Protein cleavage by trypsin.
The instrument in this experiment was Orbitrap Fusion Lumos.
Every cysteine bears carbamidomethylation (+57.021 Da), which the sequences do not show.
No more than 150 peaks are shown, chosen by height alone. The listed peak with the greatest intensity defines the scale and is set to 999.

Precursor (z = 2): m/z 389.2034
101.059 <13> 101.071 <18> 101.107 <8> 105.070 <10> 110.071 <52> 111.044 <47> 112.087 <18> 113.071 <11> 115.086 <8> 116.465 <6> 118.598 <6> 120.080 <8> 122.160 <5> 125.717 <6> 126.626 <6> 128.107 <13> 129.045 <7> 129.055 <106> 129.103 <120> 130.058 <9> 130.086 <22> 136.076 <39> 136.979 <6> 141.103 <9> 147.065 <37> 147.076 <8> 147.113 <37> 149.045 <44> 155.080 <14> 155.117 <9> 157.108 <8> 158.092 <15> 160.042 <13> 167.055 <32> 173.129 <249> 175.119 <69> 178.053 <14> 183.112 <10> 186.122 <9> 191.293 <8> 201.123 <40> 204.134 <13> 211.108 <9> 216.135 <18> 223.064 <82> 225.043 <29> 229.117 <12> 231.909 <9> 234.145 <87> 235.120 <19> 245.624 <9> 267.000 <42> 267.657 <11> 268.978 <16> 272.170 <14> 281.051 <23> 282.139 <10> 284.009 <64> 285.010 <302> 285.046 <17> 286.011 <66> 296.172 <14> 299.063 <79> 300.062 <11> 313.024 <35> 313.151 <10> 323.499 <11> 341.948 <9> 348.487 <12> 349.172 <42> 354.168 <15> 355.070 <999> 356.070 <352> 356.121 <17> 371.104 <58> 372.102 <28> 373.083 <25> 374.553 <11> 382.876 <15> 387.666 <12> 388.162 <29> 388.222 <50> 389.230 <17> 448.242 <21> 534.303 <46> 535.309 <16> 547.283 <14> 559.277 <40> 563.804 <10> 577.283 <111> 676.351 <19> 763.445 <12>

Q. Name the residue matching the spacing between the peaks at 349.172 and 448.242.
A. Difference 99.070, in line with valine (V) (residue mass 99.068).

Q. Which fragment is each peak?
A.
  147.113 y1
  234.145 y2
  349.172 y3
  448.242 y4
  577.283 y5
  676.351 y6
  201.123 b2
  129.103 y1-H2O
  130.086 y1-NH3
  216.135 y2-H2O
  559.277 y5-H2O
  183.112 b2-H2O
  173.129 a2
  101.107 immonium K

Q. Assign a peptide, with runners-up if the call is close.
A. TVEVDSK (0.99)